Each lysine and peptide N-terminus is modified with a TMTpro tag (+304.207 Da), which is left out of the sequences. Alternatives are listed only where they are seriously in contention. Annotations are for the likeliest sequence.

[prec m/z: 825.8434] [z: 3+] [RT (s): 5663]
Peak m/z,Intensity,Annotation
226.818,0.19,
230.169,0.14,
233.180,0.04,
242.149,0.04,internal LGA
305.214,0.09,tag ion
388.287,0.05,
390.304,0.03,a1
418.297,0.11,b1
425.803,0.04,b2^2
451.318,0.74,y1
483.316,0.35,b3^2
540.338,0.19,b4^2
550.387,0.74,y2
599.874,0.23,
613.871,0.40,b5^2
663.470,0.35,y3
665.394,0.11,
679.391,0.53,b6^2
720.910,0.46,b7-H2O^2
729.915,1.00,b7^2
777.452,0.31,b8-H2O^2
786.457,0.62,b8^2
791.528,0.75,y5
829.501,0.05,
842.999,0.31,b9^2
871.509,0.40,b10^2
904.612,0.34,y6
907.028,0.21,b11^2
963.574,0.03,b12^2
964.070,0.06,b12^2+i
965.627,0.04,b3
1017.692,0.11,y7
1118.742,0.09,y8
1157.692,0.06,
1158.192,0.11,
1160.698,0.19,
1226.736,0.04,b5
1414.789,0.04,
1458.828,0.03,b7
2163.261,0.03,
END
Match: LKDNFMTLLGAIVK (high, 99%)
Elemental formula: C96[13C]21H198N20[15N]6O28S
Share of listed intensity explained: 87%
Backbone bonds with an ion: 13 of 13
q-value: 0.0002
Taxon: Bdellovibrio bacteriovorus

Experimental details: The specimen is from Bdellovibrio bacteriovorus HD100. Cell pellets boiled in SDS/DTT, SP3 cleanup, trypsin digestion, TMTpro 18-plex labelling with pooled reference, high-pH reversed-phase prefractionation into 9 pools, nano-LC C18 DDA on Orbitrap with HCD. Recorded for this sample: strain: HD100 and K-12 MG1655; material: cell pellet; genotype: wild type; medium: Ca/HEPES buffer. Proteins were digested with trypsin. These spectra were measured on Orbitrap Fusion Lumos.